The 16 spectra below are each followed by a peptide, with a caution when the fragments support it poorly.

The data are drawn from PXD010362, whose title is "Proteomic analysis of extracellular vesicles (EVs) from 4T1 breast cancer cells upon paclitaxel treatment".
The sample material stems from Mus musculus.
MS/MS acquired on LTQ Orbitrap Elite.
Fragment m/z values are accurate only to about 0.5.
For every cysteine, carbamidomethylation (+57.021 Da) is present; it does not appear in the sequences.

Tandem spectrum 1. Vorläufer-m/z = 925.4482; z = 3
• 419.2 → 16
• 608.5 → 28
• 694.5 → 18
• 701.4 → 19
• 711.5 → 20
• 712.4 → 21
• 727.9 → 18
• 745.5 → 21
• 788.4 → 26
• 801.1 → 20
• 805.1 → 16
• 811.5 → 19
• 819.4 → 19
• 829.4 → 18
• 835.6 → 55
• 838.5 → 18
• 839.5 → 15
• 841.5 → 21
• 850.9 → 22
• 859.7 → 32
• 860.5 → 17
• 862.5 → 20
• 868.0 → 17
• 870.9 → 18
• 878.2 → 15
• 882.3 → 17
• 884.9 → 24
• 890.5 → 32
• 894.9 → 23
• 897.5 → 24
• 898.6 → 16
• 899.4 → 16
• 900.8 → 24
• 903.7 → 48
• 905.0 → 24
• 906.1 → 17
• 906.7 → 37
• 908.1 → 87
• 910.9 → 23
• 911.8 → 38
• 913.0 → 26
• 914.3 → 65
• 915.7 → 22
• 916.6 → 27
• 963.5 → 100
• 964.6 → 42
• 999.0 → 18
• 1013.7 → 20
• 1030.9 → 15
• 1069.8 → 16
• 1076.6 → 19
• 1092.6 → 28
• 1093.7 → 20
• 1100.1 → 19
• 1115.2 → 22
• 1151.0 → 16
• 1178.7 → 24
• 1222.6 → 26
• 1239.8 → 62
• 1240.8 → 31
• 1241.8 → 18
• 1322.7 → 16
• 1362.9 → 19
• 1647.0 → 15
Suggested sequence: unassigned

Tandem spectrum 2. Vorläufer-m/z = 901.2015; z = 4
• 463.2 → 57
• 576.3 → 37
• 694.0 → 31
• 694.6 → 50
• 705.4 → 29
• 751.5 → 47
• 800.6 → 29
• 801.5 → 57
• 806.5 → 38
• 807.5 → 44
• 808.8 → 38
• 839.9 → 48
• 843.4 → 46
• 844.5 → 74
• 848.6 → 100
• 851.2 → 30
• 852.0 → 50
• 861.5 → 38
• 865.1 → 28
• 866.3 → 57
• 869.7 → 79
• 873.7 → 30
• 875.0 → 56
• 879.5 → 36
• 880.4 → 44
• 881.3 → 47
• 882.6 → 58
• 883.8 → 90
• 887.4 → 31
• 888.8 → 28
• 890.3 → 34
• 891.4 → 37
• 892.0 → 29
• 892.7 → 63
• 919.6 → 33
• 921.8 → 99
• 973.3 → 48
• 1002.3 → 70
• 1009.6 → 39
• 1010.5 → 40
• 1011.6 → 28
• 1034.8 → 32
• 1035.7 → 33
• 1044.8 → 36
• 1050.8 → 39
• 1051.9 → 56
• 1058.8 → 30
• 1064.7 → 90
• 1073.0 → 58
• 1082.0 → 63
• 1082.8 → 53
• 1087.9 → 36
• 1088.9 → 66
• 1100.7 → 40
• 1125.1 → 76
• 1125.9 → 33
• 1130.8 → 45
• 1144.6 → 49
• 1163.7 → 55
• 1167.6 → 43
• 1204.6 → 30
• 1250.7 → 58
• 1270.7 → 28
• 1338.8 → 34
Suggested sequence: unknown

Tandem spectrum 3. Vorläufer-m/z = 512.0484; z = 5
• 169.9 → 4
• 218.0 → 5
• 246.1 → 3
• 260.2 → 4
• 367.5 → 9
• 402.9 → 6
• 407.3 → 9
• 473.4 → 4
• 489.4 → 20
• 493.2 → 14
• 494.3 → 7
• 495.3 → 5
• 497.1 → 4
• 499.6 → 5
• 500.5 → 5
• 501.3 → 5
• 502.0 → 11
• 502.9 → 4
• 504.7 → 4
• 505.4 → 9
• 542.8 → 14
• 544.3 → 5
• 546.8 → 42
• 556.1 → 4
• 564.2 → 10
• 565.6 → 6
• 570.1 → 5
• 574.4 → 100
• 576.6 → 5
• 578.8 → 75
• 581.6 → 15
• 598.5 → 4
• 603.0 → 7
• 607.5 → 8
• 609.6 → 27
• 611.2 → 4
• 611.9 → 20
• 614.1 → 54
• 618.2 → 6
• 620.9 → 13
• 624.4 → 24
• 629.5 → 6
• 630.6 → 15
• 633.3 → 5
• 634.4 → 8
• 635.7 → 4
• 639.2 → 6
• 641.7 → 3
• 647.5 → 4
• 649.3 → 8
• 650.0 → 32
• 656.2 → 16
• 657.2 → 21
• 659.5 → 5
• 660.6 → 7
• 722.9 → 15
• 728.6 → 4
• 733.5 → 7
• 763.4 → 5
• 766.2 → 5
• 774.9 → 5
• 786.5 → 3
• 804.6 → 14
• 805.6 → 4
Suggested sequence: none found

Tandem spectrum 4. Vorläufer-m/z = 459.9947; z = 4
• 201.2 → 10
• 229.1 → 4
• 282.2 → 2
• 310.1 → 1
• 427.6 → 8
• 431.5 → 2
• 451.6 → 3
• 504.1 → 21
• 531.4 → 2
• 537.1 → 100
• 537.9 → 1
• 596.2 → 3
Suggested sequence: no confident match

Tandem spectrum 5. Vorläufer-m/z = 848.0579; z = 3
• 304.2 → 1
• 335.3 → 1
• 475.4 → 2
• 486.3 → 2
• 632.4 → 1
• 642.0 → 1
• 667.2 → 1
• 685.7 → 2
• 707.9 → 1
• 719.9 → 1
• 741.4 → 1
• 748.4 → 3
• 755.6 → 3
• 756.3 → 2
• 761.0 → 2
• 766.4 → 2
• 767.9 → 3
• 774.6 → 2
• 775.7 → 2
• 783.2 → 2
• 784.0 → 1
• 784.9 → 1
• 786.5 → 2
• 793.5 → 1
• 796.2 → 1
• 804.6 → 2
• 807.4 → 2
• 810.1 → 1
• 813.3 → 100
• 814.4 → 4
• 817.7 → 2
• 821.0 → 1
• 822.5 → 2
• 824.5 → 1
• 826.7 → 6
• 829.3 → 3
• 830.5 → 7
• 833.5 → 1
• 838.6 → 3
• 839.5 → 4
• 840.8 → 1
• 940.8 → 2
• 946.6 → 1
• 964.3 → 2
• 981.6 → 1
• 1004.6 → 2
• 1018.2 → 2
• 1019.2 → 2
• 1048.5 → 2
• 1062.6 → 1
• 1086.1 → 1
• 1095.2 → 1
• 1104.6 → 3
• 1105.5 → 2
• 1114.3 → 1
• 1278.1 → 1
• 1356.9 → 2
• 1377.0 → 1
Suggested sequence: not identified

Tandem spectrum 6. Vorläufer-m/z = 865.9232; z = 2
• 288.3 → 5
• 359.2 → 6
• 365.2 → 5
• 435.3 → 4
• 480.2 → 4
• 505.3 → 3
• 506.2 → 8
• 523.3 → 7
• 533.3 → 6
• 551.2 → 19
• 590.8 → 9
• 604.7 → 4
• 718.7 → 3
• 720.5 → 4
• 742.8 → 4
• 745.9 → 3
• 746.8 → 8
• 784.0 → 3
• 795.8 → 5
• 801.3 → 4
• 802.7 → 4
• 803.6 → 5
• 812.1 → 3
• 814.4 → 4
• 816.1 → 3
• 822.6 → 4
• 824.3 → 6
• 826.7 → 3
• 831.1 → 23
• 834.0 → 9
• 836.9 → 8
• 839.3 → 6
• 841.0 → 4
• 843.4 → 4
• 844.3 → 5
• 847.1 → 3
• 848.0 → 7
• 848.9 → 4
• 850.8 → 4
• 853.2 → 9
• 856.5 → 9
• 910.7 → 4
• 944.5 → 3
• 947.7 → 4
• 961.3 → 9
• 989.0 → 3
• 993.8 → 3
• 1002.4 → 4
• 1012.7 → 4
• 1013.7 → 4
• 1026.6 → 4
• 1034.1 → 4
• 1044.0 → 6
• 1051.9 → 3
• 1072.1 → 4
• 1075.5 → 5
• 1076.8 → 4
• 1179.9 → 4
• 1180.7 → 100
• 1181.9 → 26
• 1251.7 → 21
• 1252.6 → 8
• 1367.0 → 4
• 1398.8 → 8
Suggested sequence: none found

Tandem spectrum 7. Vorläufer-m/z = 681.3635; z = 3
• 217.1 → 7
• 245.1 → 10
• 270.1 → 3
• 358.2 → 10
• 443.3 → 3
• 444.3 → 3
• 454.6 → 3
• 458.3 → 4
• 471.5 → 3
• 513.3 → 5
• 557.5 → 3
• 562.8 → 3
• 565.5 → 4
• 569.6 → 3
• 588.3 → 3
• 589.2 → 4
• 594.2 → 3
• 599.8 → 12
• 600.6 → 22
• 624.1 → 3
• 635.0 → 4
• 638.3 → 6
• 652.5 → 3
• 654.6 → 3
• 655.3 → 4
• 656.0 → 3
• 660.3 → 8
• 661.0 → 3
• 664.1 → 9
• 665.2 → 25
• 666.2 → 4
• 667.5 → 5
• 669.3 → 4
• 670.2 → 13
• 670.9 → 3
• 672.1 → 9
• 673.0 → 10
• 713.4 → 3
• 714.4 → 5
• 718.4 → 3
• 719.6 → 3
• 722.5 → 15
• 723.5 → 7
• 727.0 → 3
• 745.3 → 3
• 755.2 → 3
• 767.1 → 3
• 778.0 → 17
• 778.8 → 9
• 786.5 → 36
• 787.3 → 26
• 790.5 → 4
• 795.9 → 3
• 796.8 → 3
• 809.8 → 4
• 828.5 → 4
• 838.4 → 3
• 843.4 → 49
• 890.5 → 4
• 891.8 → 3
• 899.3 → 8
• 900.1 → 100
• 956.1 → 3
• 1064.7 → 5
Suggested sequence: unidentified

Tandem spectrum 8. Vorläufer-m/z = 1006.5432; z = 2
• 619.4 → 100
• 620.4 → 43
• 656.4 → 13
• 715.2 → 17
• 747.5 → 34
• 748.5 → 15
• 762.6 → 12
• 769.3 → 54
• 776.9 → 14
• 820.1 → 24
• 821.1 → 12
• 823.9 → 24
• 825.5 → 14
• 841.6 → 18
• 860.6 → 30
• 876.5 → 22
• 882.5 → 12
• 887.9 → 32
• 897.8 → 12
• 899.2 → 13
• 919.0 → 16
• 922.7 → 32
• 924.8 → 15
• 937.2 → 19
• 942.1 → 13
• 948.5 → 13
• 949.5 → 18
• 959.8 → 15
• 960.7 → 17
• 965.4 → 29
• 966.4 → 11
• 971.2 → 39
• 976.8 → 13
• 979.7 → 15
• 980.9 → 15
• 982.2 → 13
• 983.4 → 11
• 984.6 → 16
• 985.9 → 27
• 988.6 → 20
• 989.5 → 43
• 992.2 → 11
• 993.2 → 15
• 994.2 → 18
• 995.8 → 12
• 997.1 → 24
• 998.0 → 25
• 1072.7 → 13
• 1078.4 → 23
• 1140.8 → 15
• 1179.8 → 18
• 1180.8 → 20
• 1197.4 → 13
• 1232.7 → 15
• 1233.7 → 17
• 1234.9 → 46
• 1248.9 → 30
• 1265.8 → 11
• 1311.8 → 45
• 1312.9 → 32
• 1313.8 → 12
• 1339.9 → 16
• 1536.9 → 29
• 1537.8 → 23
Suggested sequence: FLINGQCGYVLKPAYLR
Reliability: firm, 99%
Elemental formula: C94H146N24O23S
Error: +0.3 ppm
Organism: Mus musculus
Peak assignments: 619.4 y(5), 620.4 y(5) isotope, 656.4 b(6)-NH3, 747.5 y(6), 748.5 y(6) isotope, 820.1 y(14)^2+, 860.6 y(7), 876.5 y(15)^2+, 959.8 y(8), 1179.8 y(10), 1265.8 b(11), 1339.9 y(11)

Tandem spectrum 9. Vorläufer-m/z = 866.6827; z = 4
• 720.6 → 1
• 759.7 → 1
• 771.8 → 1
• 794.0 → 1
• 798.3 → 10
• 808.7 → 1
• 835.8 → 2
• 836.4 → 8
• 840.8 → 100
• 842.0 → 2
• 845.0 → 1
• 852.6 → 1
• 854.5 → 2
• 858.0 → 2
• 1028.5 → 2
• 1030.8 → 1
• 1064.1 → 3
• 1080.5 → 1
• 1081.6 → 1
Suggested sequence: no peptide assigned

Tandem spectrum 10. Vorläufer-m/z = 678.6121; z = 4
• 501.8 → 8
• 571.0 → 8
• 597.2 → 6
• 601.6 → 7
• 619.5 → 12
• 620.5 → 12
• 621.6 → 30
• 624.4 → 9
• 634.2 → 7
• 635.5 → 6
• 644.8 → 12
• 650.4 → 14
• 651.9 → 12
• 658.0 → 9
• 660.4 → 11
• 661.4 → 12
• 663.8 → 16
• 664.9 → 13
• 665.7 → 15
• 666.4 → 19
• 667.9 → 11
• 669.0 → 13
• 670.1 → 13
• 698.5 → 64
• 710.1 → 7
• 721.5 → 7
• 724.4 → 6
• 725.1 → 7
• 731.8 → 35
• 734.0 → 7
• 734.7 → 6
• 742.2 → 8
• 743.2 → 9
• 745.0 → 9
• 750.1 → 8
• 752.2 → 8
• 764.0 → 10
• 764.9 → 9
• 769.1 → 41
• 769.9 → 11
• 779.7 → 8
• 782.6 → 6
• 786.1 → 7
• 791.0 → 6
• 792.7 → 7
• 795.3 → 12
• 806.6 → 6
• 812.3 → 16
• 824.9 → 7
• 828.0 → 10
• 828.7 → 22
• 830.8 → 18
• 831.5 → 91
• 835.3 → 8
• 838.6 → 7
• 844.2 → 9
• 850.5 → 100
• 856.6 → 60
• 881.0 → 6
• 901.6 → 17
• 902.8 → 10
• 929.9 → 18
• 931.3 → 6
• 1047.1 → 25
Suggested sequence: none found

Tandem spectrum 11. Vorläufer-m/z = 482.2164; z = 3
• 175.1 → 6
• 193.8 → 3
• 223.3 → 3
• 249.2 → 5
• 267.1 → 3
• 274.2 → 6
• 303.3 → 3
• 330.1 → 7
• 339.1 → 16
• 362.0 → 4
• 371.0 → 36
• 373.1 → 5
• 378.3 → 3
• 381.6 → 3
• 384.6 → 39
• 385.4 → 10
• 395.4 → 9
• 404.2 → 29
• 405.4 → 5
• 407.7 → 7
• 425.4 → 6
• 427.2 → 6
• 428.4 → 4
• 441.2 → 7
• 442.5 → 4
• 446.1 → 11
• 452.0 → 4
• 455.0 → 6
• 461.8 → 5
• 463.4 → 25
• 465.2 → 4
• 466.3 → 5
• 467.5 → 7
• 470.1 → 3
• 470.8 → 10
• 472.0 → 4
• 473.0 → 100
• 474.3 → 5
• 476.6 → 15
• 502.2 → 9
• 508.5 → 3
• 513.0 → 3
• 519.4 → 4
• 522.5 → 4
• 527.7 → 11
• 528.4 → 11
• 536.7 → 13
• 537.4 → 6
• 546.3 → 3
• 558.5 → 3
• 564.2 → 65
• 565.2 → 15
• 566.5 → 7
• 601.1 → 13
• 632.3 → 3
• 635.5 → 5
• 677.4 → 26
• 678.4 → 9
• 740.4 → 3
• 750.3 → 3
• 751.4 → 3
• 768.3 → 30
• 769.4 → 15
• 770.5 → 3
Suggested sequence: (-nh3)-CTKEEHLCTQR
Reliability: firm, 99%
Elemental formula: C57H93N19O21S2
Error: +2.7 ppm
Peak assignments: 175.1 y(1), 339.1 y(5)^2+, 373.1 b(3), 384.6 b(6)^2+, 404.2 y(3), 405.4 y(3) isotope, 441.2 b(7)^2+, 463.4 y(7)-H2O^2+, 476.6 parent-H2O^3+, 502.2 b(4), 527.7 y(8)-H2O^2+, 536.7 y(8)^2+, 546.3 y(4)-H2O, 564.2 y(4), 565.2 y(4) isotope, 601.1 y(9)^2+, 677.4 y(5), 678.4 y(5) isotope, 750.3 b(6)-H2O, 768.3 b(6), 769.4 b(6) isotope

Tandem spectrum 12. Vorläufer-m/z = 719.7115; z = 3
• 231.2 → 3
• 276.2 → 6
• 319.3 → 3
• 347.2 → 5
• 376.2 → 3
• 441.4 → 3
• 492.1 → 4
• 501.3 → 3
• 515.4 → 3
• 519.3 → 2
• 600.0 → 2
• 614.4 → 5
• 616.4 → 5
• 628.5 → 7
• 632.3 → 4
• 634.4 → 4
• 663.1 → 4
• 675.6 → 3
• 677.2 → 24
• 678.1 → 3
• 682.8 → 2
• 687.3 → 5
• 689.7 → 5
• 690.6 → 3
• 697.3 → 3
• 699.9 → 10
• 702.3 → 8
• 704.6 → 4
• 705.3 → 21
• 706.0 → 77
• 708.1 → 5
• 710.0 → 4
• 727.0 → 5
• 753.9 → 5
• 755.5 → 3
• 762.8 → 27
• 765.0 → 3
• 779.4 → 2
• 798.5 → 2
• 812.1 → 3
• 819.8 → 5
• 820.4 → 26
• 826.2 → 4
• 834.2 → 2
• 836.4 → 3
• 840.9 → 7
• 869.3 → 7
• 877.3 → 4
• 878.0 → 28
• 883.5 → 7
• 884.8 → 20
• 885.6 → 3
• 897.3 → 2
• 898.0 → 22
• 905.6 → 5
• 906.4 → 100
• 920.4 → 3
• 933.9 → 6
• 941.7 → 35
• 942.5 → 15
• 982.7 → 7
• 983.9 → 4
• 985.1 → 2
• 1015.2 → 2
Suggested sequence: not identified

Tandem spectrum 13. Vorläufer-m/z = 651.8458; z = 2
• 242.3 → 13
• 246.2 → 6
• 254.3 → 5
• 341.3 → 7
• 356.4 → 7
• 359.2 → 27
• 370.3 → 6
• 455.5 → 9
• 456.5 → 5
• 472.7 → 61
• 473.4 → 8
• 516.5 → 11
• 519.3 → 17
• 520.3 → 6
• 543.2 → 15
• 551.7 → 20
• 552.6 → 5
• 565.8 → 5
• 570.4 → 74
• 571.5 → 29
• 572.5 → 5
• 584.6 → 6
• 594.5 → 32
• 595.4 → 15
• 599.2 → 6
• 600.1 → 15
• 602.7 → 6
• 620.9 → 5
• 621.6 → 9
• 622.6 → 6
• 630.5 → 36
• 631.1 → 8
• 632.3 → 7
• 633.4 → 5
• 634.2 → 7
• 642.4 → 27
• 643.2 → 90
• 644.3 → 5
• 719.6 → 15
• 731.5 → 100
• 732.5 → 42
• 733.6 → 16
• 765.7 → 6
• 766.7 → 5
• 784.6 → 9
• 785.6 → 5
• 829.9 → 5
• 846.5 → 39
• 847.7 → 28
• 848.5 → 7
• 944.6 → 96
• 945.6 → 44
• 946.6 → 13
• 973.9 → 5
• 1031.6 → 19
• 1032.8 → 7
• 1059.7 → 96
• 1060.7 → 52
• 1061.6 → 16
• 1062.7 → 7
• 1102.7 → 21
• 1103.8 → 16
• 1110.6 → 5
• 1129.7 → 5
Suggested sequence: not identified

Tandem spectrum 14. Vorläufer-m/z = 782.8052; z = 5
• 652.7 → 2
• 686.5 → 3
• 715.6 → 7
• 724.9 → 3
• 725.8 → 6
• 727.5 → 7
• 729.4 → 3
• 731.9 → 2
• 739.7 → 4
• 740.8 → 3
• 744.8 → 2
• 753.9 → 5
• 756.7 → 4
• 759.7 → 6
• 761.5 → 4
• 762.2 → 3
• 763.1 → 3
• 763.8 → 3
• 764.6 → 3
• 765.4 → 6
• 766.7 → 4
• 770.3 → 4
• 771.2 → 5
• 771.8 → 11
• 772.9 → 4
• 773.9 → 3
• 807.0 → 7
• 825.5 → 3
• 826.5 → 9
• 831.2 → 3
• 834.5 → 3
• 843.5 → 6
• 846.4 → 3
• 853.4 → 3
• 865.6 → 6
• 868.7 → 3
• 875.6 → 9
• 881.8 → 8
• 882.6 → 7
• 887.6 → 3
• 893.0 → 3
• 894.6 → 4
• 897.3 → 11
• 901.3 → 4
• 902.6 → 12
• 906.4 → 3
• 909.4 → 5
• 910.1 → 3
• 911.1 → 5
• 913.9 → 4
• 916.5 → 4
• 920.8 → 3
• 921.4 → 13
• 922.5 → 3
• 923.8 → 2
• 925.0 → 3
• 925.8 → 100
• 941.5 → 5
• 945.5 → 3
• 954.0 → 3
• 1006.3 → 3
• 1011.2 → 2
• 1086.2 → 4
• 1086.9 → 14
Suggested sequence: no peptide assigned

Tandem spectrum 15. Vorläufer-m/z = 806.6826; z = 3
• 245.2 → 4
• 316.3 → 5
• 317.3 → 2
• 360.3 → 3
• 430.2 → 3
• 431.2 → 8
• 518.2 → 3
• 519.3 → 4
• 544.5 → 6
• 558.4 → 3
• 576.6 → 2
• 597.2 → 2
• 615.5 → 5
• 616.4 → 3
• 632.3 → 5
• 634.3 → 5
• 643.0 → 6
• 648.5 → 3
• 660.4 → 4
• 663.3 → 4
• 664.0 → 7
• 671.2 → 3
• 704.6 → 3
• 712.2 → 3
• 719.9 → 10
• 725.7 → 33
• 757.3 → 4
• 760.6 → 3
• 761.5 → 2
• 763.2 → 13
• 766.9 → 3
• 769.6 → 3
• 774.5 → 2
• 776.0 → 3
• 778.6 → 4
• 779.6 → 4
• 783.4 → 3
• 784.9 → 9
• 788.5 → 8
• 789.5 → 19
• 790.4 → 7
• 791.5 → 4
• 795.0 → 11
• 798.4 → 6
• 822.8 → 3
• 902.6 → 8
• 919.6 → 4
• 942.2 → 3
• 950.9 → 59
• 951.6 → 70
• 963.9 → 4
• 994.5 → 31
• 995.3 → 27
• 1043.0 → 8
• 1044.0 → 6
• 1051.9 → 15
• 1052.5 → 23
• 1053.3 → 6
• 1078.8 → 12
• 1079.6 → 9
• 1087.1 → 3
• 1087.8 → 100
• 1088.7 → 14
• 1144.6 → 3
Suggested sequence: ENLMAS(ph)DHLDT(ph)PM(ox)LRSGNLK
Reliability: fair, 75%
Lower-ranked matches: ENLMAS(ph)DHLDTPM(ox)LRS(ph)GNLK [speculative, 10%]
Peak assignments for the leading candidate: 431.2 y(4), 518.2 y(5), 615.5 y(11)-H3PO4^2+, 719.9 y(18)-H2O^3+, 725.7 y(18)^3+ or b(19)-H3PO4^3+, 789.5 y(13)^2+, 950.9 b(15)^2+, 994.5 b(16)^2+, 1087.8 y(18)^2+ or b(19)-H3PO4^2+

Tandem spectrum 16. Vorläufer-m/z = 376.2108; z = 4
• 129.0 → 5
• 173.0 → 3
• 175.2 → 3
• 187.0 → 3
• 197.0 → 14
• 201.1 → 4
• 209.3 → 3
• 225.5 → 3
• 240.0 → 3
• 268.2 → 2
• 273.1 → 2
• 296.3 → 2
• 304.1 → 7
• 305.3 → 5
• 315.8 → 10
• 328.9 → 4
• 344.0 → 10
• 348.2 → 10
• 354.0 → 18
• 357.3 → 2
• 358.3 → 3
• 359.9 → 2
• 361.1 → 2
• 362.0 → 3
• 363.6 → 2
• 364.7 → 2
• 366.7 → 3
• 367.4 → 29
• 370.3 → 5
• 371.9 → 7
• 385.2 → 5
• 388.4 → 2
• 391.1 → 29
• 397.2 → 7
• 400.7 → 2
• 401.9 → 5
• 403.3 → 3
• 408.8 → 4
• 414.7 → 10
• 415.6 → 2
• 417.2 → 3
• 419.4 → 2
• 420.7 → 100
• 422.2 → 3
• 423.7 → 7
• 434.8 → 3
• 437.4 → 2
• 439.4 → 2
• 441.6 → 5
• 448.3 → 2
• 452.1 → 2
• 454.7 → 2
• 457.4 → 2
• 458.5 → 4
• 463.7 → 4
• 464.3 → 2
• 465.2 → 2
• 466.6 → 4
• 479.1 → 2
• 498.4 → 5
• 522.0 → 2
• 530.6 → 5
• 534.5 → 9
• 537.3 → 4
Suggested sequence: unidentified